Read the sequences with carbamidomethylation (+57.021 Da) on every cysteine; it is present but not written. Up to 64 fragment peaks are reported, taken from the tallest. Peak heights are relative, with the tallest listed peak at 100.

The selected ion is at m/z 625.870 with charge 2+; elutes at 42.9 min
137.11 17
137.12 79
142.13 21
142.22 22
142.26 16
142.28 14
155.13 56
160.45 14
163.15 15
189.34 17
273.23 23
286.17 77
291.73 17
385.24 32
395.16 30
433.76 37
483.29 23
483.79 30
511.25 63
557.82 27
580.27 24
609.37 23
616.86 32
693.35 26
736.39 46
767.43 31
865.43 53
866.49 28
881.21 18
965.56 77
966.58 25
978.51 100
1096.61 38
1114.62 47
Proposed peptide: K(+8.01)K(+8.01)IEHDVVMK(+8.01)
Estimated confidence: almost certain
Formula: C36[13C]18H95N9[15N]6O15S
Theoretical neutral mass: 1249.7279 Da
Backbone bonds with an ion: 8 of 9
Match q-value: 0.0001
Protein's organism: Homo sapiens
Order not shown by the fragments: H5-D6
Fragment assignments: 137.12 = y1-H2O | 155.13 = y1 | 273.23 = b2 | 286.17 = y2 | 385.24 = y3 | 433.76 = b7++ | 483.29 = b8++ | 557.82 = y9++ | 616.86 = parent-H2O++ | 736.39 = y6 | 767.43 = b6 | 865.43 = y7 | 866.49 = b7 | 965.56 = b8 | 978.51 = y8 | 1096.61 = b9 | 1114.62 = y9

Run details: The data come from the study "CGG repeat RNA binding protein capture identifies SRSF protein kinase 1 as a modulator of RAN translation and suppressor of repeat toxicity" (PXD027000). Taxon: Homo sapiens. Sample conditions: strain: HEK293T; material: cells; extract: FLAG pull-down of PP7-tagged RNA. Digest: trypsin. Fragmentation was carried out by HCD, with Orbitrap Fusion as the instrument.